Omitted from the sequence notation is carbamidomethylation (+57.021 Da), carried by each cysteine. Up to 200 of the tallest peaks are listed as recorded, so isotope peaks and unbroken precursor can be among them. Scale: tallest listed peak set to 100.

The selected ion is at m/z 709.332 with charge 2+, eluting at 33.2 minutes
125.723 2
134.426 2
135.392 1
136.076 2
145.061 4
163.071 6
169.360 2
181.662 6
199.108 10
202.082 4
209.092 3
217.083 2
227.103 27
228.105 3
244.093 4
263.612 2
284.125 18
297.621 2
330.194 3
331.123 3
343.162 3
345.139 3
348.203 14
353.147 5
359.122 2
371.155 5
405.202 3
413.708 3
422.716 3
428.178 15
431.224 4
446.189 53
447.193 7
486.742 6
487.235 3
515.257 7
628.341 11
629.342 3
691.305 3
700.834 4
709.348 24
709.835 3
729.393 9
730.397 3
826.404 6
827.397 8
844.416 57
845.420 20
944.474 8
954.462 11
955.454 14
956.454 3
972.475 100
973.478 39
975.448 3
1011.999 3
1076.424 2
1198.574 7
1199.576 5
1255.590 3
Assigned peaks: 163.071 [y_2+], 446.189 [y_5+], 515.257 [b_4+], 628.341 [b_5+], 729.393 [b_6+], 844.416 [b_7+], 422.716 [b_7++], 972.475 [b_8+], 486.742 [b_8++], 1198.574 [b_10+], 1255.590 [b_11+], 145.061 [y_2-H2O+], 202.082 [y_3-H2O+], 331.123 [y_4-H2O+], 428.178 [y_5-H2O+], 826.404 [b_7-H2O+], 827.397 [b_7-NH3+], 413.708 [b_7-H2O++], 954.462 [b_8-H2O+], 955.454 [b_8-NH3+], 944.474 [a_8+], 199.108 [internal PE-CO], 209.092 [internal PE-H2O], 217.083 [internal TD], 227.103 [internal PE], 244.093 [internal DQ], 284.125 [internal PEG], 345.139 [internal TDQ], 371.155 [internal PEGS], 228.105 [internal PE iso1], 447.193 [y_5+ iso1], 629.342 [b_5+ iso1], 730.397 [b_6+ iso1], 845.420 [b_7+ iso1], 956.454 [b_8-NH3+ iso1], 973.478 [b_8+ iso1], 1199.576 [b_10+ iso1]
Best match: QRTELTDQPEGSG
Confidence: 99%
Not ruled out: none in contention
Modified residues: none
Elemental formula: C56H92N18O25
Monoisotopic mass: 1416.6481 Da
Matched intensity: 84%
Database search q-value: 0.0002
Protein match: Cysteine dioxygenase (Rv1065, O53413)
Species: Mycobacterium tuberculosis
Observed mass: 1416.649 Da

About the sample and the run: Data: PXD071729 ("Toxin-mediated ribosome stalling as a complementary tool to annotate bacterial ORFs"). Material from Mycobacterium tuberculosis H37Rv was analysed. The protein sample was treated with trypsin for digestion. Instrument of acquisition: Orbitrap Eclipse.